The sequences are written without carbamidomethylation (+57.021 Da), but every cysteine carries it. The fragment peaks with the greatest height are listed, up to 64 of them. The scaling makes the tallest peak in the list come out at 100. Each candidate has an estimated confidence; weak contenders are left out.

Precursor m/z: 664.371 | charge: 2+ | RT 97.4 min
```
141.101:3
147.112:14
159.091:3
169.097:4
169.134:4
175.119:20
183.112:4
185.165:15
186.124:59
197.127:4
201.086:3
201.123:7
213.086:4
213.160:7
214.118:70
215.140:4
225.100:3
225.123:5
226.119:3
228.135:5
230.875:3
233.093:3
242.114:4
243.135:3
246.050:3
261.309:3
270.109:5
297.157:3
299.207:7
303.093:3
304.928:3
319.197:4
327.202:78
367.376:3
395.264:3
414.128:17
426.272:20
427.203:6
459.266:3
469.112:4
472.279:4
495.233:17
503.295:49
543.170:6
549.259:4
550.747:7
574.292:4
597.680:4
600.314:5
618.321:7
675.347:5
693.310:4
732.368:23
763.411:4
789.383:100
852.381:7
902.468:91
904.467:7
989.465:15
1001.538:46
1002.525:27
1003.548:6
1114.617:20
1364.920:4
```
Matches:
#1 NVLVIGGGDGGTIR 99%
Modified residues: none; Molecular formula: C56H98N18O19; Calculated mass: 1326.7256 Da; Matched intensity: 72%; Bonds covered: 9 of 13; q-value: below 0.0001; Species: Bdellovibrio bacteriovorus
Interpreted peaks: y1 (175.119), VL-CO internal (185.165), a2 (186.124), TI-H2O internal (197.127), VL internal (213.160), b2 (214.118), TI internal (215.140), IGG internal (228.135), a3 (299.207), b3 (327.202), b4 (426.272), y5 (503.295), y6-H2O (600.314), y6 (618.321), y7 (675.347), y8 (732.368), y9 (789.383), y10 (902.468), y11 (1001.538), y12 (1114.617)

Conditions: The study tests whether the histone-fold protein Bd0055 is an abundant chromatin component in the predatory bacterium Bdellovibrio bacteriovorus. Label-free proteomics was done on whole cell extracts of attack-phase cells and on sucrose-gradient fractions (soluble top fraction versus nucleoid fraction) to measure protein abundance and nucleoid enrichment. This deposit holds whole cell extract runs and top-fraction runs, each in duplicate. The sample: organism: Bdellovibrio bacteriovorus; material: cells; extract: whole cell extract; method: Q Exactive, HCD, 120 min gradient. The digesting enzyme was trypsin. Fragmentation was carried out by HCD.